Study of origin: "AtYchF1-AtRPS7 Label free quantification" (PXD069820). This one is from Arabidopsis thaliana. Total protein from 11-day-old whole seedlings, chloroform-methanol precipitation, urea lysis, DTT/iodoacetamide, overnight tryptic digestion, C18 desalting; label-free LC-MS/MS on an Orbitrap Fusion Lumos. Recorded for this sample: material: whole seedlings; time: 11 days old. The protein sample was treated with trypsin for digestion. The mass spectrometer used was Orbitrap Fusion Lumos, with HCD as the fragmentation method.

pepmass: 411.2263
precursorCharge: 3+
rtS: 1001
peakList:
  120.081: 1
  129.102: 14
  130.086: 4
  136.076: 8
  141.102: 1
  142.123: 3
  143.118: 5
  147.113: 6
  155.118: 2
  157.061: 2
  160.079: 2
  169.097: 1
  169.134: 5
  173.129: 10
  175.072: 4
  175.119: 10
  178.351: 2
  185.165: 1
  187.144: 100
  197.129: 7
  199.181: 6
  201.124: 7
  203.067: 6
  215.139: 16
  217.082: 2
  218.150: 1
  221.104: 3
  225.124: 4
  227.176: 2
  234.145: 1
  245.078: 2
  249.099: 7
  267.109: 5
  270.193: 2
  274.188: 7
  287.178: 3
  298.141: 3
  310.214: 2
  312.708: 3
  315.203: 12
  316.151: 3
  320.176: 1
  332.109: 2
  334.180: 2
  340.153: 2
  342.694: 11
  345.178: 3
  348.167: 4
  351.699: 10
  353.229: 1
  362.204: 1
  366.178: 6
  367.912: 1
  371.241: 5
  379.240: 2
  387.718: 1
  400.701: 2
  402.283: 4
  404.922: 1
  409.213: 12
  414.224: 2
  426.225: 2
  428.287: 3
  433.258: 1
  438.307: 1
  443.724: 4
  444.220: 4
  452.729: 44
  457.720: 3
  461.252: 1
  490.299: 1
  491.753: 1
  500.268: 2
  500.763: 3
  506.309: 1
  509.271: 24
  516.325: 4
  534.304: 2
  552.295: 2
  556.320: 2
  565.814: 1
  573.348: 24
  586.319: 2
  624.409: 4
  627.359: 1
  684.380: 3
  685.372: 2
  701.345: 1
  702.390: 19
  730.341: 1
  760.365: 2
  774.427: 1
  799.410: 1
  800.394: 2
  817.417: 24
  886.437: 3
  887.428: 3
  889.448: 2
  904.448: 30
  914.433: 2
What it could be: {"TLLSDEGNKVR": 0.99}
Modified residues: none | Mass error: +0.2 ppm | Bond coverage: 10 of 10 | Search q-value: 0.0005 | Neutral mass: 1230.657 Da | Cleavage: one end was not made by the enzyme | Order not shown by the fragments: none
Matched peaks:
187.144  a2
452.729  y8++
904.448  y8
817.417  y7
509.271  y9++
573.348  y5
702.390  y6
215.139  b2
409.213  y7++
342.694  y6-H2O++
175.119  y1
351.699  y6++
173.129  internal-LS-CO
197.129  b2-H2O
274.188  y2
201.124  internal-LS
199.181  internal-LL-CO
203.067  internal-SD
402.283  y3
443.724  y8-H2O++
444.220  y8-NH3++
516.325  y4
175.072  internal-SD-CO
298.141  internal-LSD-H2O
887.428  y8-NH3
886.437  y8-H2O
500.763  y9-NH3++
316.151  internal-LSD
287.178  y5++
684.380  y6-H2O
500.268  y9-H2O++
245.078  internal-DE
556.320  y5-NH3
800.394  y7-NH3
217.082  internal-DE-CO
400.701  y7-NH3++
310.214  b3-H2O
227.176  internal-LL
332.109  internal-SDE
565.814  y10++
799.410  y7-H2O